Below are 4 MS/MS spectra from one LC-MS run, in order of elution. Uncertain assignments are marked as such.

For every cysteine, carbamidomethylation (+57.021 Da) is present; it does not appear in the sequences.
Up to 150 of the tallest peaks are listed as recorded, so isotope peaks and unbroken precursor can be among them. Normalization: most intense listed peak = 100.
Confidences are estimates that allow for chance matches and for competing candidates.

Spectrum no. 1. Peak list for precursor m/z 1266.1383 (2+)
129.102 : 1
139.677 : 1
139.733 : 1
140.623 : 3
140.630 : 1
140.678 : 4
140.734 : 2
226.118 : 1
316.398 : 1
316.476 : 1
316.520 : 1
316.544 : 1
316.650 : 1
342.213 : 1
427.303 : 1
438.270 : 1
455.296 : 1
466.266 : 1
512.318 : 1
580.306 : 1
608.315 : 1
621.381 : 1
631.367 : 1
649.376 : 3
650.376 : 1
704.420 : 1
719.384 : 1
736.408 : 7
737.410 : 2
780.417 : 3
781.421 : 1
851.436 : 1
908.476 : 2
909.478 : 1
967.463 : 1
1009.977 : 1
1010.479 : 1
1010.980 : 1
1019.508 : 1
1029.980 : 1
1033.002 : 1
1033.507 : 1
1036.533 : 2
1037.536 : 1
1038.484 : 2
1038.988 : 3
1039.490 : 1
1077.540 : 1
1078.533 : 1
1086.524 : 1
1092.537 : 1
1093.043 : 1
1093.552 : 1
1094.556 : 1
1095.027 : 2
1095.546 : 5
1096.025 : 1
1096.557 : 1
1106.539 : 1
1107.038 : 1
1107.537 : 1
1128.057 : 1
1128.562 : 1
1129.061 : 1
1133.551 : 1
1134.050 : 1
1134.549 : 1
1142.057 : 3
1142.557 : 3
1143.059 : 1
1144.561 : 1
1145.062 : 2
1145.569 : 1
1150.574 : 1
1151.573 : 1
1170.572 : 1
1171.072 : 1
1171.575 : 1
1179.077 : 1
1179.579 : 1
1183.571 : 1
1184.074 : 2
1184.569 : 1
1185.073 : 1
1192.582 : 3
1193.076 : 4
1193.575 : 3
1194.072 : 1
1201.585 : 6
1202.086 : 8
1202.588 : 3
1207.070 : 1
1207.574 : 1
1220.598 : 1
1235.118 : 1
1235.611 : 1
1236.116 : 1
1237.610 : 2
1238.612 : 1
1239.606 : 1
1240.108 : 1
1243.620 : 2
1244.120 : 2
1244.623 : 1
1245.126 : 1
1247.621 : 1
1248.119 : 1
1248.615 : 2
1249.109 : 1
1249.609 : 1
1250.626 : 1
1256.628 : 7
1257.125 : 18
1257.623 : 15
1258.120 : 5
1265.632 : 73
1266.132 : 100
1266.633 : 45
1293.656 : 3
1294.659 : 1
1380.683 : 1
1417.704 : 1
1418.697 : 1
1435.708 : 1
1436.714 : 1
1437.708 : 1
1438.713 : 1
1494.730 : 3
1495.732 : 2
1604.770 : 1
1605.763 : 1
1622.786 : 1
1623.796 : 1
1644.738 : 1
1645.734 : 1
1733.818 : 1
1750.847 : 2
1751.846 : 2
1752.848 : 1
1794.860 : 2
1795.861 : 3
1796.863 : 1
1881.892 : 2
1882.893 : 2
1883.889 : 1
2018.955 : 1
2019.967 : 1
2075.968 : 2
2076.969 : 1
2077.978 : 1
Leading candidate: KNVLGHMQQGGSPTPFDRNFATK selected as M+1
Estimated confidence: 99%
Elemental formula: C110H172N34O33S; Monoisotopic mass: 2529.2547 Da; Precursor neutral mass: 2530.262 Da (M+1 peak); Order not shown by the fragments: P13-T14, P15-F16
Fragment annotation:
ion	m/z
parent++ M+1	1266.132
parent++	1265.632
parent++ M+2	1266.633
parent-NH3++	1257.125
parent-NH3++ M+1	1257.623
y22++ M+1	1202.086
parent-H2O++	1256.628
y6	736.408
y22++	1201.585
parent-NH3++ M+2	1258.120
y9	1095.546
b22++ M+1	1193.076
y22++ M+2	1202.588
b6	649.376
y11	1293.656
y14	1494.730
b21++ M+1	1142.557
b17 M+1	1795.861
b22++	1192.582
y19++ M+1	1038.988
b7	780.417
b22++ M+2	1193.575
b21++	1142.057
b17	1794.860
b9	1036.533
y6 M+1	737.410
y20++	1095.027
y17	1881.892
b12	1237.610
y19++	1038.484
y16 M+1	1751.846
y16	1750.847
b8	908.476
y14 M+1	1495.732
y21++ M+1	1145.062
y17 M+1	1882.893
b22-H2O++ M+1	1184.074
y19	2075.968
y18++	1009.977
b20++ M+1	1107.038
b21++ M+2	1143.059
b20++	1106.539
y19 M+1	2076.969
y15	1622.786
y18++ M+1	1010.479
y11 M+1	1294.659
b4	455.296
y9 M+1	1096.557
b14	1435.708
b10	1093.552
b12 M+1	1238.612
y21++	1144.561
b22-H2O++	1183.571
b22-H2O++ M+2	1184.569
y13	1437.708
y15 M+1	1623.796
b5	512.318
b11-NH3	1133.551
b14 M+1	1436.714
b9 M+1	1037.536
b11	1150.574
y12	1380.683
b17 M+2	1796.863
a6	621.381
y13 M+1	1438.713
b22++ M+3	1194.072
b6 M+1	650.376
b14-H2O	1417.704
b20++ M+2	1107.537
b7 M+1	781.421
y18 M+1	2019.967
b19++ M+1	1033.507
y7	851.436
a4	427.303
y19++ M+2	1039.490
b8 M+1	909.478
y18	2018.955
b3	342.213
y15-NH3	1605.763
y9-NH3	1078.533
b19++	1033.002
y5	580.306
b14-H2O M+1	1418.697
y16-NH3	1733.818
b22-H2O++ M+3	1185.073
b9-NH3	1019.508
b11 M+1	1151.573
y21++ M+2	1145.569
y20-NH3++	1086.524
b10 M+1	1094.556
y18++ M+2	1010.980
y17 M+2	1883.889
b4-NH3	438.270
y1-H2O	129.102
y9-H2O	1077.540
b12 M+2	1239.606
y19 M+2	2077.978
y19-NH3++	1029.980
y6-NH3	719.384
b11-NH3 M+1	1134.549
b2-NH3	226.118
y16 M+2	1752.848
b6-H2O	631.367
y15-H2O	1604.770
y4	466.266
b18-NH3++	967.463

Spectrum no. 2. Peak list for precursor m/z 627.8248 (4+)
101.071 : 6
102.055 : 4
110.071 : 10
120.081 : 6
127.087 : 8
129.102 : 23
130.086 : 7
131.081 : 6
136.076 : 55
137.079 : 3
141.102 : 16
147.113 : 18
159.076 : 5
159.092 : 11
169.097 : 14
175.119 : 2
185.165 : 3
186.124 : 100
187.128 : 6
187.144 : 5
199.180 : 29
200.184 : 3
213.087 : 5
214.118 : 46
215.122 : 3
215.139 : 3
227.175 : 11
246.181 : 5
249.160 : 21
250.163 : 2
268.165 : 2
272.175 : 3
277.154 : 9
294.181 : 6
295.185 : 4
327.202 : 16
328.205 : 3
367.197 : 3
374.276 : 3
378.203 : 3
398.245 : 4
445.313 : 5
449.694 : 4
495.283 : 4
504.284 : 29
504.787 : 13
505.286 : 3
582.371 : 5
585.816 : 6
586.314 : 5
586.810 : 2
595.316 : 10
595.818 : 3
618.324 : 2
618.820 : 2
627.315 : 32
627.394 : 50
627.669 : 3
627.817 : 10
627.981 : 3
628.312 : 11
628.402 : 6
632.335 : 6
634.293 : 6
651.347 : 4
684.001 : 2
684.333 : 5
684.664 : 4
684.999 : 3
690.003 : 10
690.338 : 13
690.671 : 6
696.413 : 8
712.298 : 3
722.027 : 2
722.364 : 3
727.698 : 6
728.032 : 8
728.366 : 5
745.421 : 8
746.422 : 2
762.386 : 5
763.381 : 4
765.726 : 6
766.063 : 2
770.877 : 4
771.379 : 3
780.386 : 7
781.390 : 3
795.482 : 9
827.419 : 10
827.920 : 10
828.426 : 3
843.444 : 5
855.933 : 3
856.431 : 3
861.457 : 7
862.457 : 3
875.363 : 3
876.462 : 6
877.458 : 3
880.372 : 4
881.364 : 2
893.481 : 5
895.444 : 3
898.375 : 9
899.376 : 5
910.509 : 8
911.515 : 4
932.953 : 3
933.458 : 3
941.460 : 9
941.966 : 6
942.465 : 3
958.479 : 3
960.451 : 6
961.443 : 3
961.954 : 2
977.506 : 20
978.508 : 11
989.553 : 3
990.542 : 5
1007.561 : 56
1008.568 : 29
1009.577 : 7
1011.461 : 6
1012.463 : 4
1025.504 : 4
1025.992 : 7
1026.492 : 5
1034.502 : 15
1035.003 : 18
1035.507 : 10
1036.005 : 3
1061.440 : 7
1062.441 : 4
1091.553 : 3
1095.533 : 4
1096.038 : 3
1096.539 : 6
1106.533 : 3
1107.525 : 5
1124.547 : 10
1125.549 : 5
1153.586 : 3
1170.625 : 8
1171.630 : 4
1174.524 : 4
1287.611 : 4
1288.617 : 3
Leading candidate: NVIIWGNHSSTQYPDVNHAKVK selected as M+1
Estimated confidence: 99%
Elemental formula: C112H171N33O33; Monoisotopic mass: 2506.2717 Da; Precursor neutral mass: 2507.270 Da (M+1 peak); Order not shown by the fragments: N1-V2, G6-N7, H8-Q12
Fragment annotation:
ion	m/z
a2	186.124
y9	1007.561
imm. Y	136.076
b2	214.118
y9 M+1	1008.568
y9++	504.284
int(II-CO)	199.180
y1-H2O	129.102
y18++ M+1	1035.003
y1	147.113
b3	327.202
y18++	1034.502
y9++ M+1	504.787
y18+++ M+1	690.338
imm. W	159.092
int(II)	227.175
y18+++	690.003
y18++ M+2	1035.507
imm. H	110.071
y17++	941.460
y7	795.482
y6	696.413
y8	910.509
y19+++ M+1	728.032
y10	1170.625
y1-NH3	130.086
y18-NH3++	1025.992
y9 M+2	1009.577
y18+++ M+2	690.671
y17++ M+1	941.966
a2 M+1	187.128
imm. Q	101.071
int(PDVNHA)	634.293
y10++	585.816
y19+++	727.698
int(PD)	213.087
y2	246.181
y18-NH3++ M+1	1026.492
y10++ M+1	586.314
y5	582.371
y9-NH3	990.542
y19+++ M+2	728.366
y4	445.313
y8-NH3	893.481
y8 M+1	911.515
y7++	398.245
y18-H2O++	1025.504
y10 M+1	1171.630
y9-H2O++	495.283
b2 M+1	215.122
y15++ M+1	856.431
y17-NH3++ M+1	933.458
imm. Y M+1	137.079
b3 M+1	328.205
y9-H2O	989.553
y18++ M+3	1036.005
int(II-CO) M+1	200.184
y15++	855.933
y17++ M+2	942.465
y9++ M+2	505.286
y3	374.276
y17-NH3++	932.953

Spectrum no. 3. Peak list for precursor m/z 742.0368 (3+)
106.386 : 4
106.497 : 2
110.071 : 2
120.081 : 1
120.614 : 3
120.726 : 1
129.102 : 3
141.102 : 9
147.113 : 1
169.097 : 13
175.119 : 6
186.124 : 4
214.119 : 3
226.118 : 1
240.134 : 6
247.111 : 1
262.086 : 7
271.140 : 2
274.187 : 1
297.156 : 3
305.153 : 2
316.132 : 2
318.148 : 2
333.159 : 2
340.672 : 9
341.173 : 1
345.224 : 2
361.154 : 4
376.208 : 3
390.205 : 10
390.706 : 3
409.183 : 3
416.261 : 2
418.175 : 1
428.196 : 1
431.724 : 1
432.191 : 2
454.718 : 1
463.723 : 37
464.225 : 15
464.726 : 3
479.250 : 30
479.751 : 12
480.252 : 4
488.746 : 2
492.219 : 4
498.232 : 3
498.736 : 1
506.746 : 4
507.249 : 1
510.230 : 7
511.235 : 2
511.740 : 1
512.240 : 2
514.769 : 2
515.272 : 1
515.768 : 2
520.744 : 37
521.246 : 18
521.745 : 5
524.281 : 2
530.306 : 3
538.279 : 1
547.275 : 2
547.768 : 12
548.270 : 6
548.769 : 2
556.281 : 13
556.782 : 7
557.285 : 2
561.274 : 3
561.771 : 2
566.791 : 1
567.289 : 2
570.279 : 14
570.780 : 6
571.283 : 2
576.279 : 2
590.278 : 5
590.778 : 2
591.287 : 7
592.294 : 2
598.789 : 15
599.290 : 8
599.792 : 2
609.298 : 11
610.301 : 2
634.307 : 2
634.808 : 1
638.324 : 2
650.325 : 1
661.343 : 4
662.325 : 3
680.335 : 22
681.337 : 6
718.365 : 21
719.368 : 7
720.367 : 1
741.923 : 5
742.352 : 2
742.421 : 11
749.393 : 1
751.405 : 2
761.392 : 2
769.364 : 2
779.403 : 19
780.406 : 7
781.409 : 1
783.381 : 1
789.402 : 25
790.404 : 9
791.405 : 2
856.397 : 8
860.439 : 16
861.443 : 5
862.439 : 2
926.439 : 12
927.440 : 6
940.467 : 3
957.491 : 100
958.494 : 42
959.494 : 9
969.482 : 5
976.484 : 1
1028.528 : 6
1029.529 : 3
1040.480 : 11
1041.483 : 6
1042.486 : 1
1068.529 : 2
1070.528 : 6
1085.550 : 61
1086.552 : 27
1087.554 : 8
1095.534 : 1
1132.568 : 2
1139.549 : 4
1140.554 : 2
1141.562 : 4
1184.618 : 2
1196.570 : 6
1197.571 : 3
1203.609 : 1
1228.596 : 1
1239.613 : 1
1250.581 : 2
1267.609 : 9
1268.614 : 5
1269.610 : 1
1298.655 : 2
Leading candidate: S[Phospho]NFSLAILNVGAPAAGMNAAVR
Estimated confidence: 80%
Alternative assignments: SNFS[Phospho]LAILNVGAPAAGMNAAVR, 15%
Same sequence; the site is what is uncertain.
Precursor neutral mass: 2223.089 Da
Fragment annotation (top candidate):
ion	m/z
y10	957.491
y12	1085.550
y10 M+1	958.494
y10++	479.250
y12 M+1	1086.552
y8	789.402
y7	718.365
y9	860.439
int(AP)	169.097
b8	926.439
y10++ M+1	479.751
b9	1040.480
y10 M+2	959.494
int(AP-CO)	141.102
b12	1267.609
y8 M+1	790.404
y12 M+2	1087.554
y7 M+1	719.368
y1	175.119
int(APA)	240.134
y11	1028.528
b8 M+1	927.440
b11	1196.570
b9 M+1	1041.483
y9 M+1	861.443
b12 M+1	1268.614
int(NV-CO)	186.124
b10	1139.549
y10++ M+2	480.252
y6	661.343
y5	530.306
y11 M+1	1029.529
int(GAPA)	297.156
b11 M+1	1197.571
y10-NH3	940.467
int(NV)	214.119
y4	416.261
b10 M+1	1140.554
y8 M+2	791.405
y14	1298.655
int(NVG)	271.140
y9 M+2	862.439
y3	345.224
y12-NH3	1068.529
b12-NH3	1250.581
y13	1184.618
y11++	514.769
y7 M+2	720.367
imm. F	120.081
b12 M+2	1269.610
y2	274.187
int(GAP)	226.118
b9 M+2	1042.486
a12	1239.613
b4-H3PO4	418.175
y11++ M+1	515.272
int(PAAGM)	428.196

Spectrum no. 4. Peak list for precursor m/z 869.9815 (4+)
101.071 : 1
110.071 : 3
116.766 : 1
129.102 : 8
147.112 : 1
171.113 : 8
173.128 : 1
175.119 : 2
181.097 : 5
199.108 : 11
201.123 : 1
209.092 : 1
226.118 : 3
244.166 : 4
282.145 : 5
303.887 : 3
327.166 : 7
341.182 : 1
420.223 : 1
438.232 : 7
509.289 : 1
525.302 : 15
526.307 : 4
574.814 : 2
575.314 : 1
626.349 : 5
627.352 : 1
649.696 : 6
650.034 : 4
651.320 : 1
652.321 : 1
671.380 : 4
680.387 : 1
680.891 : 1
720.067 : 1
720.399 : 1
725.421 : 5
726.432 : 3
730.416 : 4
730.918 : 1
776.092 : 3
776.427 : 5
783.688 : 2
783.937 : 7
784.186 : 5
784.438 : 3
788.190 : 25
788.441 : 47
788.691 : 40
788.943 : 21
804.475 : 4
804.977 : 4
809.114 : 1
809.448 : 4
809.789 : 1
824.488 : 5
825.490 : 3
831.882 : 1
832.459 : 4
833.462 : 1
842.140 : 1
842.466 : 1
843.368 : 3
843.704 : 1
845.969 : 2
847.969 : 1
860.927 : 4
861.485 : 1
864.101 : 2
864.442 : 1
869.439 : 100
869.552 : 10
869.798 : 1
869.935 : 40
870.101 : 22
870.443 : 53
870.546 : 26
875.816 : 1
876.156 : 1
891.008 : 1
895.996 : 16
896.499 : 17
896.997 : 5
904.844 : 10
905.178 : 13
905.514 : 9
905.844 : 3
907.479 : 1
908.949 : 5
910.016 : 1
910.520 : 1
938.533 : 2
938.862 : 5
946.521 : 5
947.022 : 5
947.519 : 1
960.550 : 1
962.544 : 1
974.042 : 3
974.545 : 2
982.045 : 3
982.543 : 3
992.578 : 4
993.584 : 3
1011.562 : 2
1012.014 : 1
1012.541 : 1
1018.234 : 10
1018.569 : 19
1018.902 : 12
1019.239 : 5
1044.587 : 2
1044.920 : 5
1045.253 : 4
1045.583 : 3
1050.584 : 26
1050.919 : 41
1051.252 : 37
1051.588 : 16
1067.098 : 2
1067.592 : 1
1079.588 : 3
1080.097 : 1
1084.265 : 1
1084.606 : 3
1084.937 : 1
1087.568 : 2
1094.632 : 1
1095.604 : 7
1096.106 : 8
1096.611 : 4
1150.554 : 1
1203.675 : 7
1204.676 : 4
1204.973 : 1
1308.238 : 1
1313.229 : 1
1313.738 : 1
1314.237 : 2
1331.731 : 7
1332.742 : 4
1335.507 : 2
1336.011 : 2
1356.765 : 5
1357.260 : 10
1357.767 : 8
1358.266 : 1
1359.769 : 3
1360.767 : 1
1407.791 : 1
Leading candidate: GAPTPPAATPPSLKGGLATPPHKGAPNPAVVTPPSPK selected as M+1
Estimated confidence: 99%
Elemental formula: C158H255N43O45; Monoisotopic mass: 3474.8987 Da; Precursor neutral mass: 3475.897 Da (M+1 peak); Order not shown by the fragments: G1-P3, P6-A8, P11-K14, G16-L17, P20-H22, G24-A25, P26-N27, P28-A29, P33-S35
Fragment annotation:
ion	m/z
y33+++ M+1	1050.919
y33+++ M+2	1051.252
y33+++	1050.584
y32+++ M+1	1018.569
y18++ M+1	896.499
y33+++ M+3	1051.588
y18++	895.996
y5	525.302
y28+++ M+1	905.178
y32+++ M+2	1018.902
y28++ M+1	1357.260
y28+++	904.844
y32+++	1018.234
y28+++ M+2	905.514
y1-H2O	129.102
y23++ M+1	1096.106
y28++ M+2	1357.767
y23++	1095.604
y12	1203.675
y14	1331.731
b18-H2O++	783.937
int(PPAAT)	438.232
b4	327.166
y6	626.349
int(PPS)	282.145
y18++ M+2	896.997
y28++	1356.765
y8	824.488
y29+++ M+1	938.862
y19++ M+1	947.022
y32+++ M+3	1019.239
y19++	946.521
y7	725.421
y23++ M+2	1096.611
y12 M+1	1204.676
y10	992.578
y15++	730.416
y2	244.166
y14 M+1	1332.742
y5 M+1	526.307
b3	226.118
b18-H2O++ M+1	784.438
y34+++ M+1	1084.606
y20++ M+1	982.543
y20++	982.045
imm. H	110.071
y8 M+1	825.490
y28+++ M+3	905.844
y10 M+1	993.584
y22++	1067.098
y29+++	938.533
y1	147.112
y22++ M+1	1067.592
y15++ M+1	730.918
y34+++ M+2	1084.937
y28++ M+3	1358.266
a2	101.071
y27++	1308.238
y6 M+1	627.352
y34+++	1084.265
y19++ M+2	947.519
int(PAAT)	341.182

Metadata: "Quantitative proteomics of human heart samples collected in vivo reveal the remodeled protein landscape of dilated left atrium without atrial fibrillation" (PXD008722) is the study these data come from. The sample originates from Homo sapiens. Peptides were generated by digestion with trypsin. Acquisition details: instrument Q Exactive, fragmentation HCD.